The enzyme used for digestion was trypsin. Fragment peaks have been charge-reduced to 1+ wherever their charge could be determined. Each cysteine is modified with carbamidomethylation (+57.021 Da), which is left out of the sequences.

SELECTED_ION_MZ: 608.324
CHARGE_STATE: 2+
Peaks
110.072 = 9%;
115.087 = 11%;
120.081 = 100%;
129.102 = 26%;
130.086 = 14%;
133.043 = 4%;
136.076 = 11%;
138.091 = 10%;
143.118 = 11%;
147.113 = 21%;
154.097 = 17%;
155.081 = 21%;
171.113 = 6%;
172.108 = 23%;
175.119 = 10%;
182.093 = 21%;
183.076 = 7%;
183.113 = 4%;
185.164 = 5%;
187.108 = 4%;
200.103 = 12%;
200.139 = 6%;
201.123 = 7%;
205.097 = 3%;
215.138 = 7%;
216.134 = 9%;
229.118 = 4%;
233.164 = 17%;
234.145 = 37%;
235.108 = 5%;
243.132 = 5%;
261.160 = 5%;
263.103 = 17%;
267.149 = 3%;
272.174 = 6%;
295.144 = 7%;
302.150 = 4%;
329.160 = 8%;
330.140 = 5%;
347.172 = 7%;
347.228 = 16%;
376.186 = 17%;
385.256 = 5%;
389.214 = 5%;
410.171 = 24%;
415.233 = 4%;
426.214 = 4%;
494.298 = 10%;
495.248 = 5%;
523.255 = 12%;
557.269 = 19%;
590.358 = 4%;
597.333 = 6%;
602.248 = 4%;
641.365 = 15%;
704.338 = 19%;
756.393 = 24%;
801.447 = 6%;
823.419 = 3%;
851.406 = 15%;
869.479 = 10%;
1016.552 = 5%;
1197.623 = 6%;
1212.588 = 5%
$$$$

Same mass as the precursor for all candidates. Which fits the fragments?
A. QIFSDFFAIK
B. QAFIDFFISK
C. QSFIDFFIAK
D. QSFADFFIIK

Selected: B, QAFIDFFISK.

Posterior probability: 99%
Peaks accounted for:
120.081,imm(F)
129.102,y1-H2O
130.086,y1-NH3
147.113,y1
172.108,a2
182.093,b2-H2O
183.076,b2-NH3
183.113,IS-H2O internal
200.103,b2
201.123,IS internal
216.134,y2-H2O
229.118,ID internal
233.164,FI-CO internal
234.145,y2
235.108,DF-CO internal
261.160,FI internal
263.103,DF internal
267.149,FF-CO internal
295.144,FF internal
329.160,b3-H2O
347.172,b3
347.228,y3
376.186,FID internal
410.171,DFF internal
494.298,y4
523.255,FIDF internal
557.269,b5-H2O
641.365,y5
704.338,b6-H2O
756.393,y6
851.406,b7-H2O
869.479,y7
1016.552,y8